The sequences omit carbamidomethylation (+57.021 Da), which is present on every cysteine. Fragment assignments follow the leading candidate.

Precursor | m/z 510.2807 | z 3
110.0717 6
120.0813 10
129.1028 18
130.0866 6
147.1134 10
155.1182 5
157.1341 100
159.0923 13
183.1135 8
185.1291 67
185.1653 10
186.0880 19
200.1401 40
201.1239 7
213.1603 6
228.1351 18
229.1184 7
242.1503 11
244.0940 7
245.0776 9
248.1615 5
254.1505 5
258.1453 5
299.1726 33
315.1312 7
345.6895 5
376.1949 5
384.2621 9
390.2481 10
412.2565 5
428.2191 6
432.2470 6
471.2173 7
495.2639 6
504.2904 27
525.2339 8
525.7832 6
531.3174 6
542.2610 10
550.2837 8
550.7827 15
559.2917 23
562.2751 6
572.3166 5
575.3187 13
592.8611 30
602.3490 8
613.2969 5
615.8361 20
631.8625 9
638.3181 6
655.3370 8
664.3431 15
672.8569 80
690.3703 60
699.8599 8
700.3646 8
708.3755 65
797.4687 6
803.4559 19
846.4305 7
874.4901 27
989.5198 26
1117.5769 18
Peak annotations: y1-H2O = 129.1028; y1-NH3 = 130.0866; y1 = 147.1134; a2 = 157.1341; W immonium = 159.0923; b2 = 185.1291; internal-AN = 186.0880; internal-NI-CO = 200.1401; internal-NI = 228.1351; internal-IQ = 242.1503; internal-QD = 244.0940; b3 = 299.1726; internal-QDA = 315.1312; y5 2+ = 345.6895; a4 = 384.2621; y3 = 390.2481; b4 = 412.2565; y8 2+ = 495.2639; y4 = 504.2904; y9-H2O 2+ = 550.2837; y9-NH3 2+ = 550.7827; y9 2+ = 559.2917; y10 2+ = 615.8361; b6-NH3 = 638.3181; b6 = 655.3370; y11-NH3 2+ = 664.3431; y11 2+ = 672.8569; y5 = 690.3703; y12-NH3 2+ = 699.8599; y12-NH3 2+ isotope = 700.3646; y12 2+ = 708.3755; y6 = 803.4559; y7 = 874.4901; y8 = 989.5198; y9 = 1117.5769
Interpretation: IANIQDAIWNSRK, probability 99%
Modified residues: none
Chemical formula: C67H109N21O20
Calculated monoisotopic mass: 1527.8158 Da
Error: +2.9 ppm
Intensity explained: 78%
Backbone bonds with an ion: 11 of 12
Protein match: Toll-like receptor 5 (TLR5, O60602)
Protein positions: 741-753
Protein's organism: Homo sapiens
Residues the ladder does not order: S11-R12

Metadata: Organism of origin: Homo sapiens. Protease for the digest: trypsin. Fragmentation used: HCD.